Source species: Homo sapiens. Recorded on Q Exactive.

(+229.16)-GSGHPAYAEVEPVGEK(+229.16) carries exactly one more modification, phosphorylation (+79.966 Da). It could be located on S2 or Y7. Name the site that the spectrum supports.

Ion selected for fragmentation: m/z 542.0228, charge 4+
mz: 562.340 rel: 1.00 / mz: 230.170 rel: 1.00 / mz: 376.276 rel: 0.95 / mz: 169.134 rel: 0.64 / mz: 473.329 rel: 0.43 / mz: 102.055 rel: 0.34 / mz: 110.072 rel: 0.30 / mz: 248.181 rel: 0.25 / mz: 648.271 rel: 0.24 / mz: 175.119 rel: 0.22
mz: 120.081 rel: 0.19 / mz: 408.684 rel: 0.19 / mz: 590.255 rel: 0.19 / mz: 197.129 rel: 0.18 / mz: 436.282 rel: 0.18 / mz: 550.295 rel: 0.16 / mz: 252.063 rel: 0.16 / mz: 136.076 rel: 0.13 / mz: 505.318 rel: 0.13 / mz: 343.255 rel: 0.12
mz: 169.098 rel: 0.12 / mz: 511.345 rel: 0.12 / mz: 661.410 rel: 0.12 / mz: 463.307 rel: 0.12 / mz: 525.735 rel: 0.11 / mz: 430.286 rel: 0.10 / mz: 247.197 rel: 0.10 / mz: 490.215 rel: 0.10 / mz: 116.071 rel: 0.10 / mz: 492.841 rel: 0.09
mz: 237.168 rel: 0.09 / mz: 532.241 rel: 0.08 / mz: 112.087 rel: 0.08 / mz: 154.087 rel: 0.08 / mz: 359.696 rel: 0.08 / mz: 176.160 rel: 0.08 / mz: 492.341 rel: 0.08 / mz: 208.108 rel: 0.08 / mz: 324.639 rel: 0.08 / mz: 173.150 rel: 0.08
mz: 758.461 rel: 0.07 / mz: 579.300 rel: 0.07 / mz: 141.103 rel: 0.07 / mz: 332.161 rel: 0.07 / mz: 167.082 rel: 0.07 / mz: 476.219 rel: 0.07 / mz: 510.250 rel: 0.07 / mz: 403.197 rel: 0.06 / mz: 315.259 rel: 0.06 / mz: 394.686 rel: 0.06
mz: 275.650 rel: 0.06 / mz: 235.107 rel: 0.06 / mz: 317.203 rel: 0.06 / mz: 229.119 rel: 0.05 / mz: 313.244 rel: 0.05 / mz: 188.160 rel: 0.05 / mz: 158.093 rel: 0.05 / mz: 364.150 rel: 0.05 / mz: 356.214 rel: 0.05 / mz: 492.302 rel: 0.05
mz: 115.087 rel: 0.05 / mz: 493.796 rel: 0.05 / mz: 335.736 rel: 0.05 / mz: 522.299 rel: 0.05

The modification sits at S2, so the peptide is (+229.16)-GS(+79.97)GHPAYAEVEPVGEK(+229.16). Putting the modification on S2 matches b4++ at 324.639, b6++ at 408.684 and b4 at 648.271; putting it on Y7 does not.

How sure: 99%
Marked peaks: 102.055 = imm E, 110.072 = imm H, 136.076 = imm Y, 230.170 = whole tag, 275.650 = b4-H3PO4++, 324.639 = b4++, 332.161 = internal PAY, 356.214 = b2-H3PO4, 359.696 = b6-H3PO4++, 364.150 = internal YAE, 376.276 = y1, 403.197 = internal PAYA, 408.684 = b6++, 490.215 = b7++, 505.318 = y2, 525.735 = b8++, 532.241 = internal PAYAE, 550.295 = b4-H3PO4, 562.340 = y3, 590.255 = b9++, 648.271 = b4, 661.410 = y4, 758.461 = y5